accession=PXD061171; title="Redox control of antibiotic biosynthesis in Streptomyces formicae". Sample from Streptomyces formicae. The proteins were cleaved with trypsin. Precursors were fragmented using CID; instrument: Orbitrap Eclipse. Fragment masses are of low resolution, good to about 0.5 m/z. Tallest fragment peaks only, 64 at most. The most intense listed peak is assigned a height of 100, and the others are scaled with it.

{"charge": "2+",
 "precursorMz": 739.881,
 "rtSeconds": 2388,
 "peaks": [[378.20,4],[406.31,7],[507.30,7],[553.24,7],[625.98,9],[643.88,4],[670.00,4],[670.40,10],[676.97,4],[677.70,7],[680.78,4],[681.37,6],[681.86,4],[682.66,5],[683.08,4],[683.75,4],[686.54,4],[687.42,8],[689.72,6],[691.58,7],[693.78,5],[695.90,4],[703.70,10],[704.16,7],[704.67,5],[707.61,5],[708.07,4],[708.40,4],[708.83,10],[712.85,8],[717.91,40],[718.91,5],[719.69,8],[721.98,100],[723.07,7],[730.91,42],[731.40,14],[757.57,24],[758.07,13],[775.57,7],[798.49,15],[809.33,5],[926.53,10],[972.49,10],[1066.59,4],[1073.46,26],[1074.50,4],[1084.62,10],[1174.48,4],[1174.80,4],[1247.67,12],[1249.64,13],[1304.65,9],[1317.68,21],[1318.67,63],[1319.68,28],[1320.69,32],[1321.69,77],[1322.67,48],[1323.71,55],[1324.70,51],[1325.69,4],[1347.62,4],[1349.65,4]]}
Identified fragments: 553.24 y5, 681.37 y6 +Q, 809.33 y7 +Q, 972.49 y8 +Y, 1073.46 y9 +T, 406.31 b1 +[+304.2071]-T, 507.30 b2 +T, 670.40 b3 +Y, 798.49 b4 +Q, 926.53 b5 +Q, 1084.62 b7 +GT, 1247.67 b8 +Y, 1304.65 b9 +G, 1066.59 b7-H2O, 730.91 precursor-H2O++, 1074.50 y9 iso1
Proposed sequence: [+304.2071]-TTYQQGTYGR
Probability correct: 99%
Mods: a TMTpro tag on the N-terminus
Calculated monoisotopic mass: 1477.7486 Da
Explained intensity: 19%
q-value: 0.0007
Neutral mass: 1477.747 Da
Residues the ladder does not order: G6-T7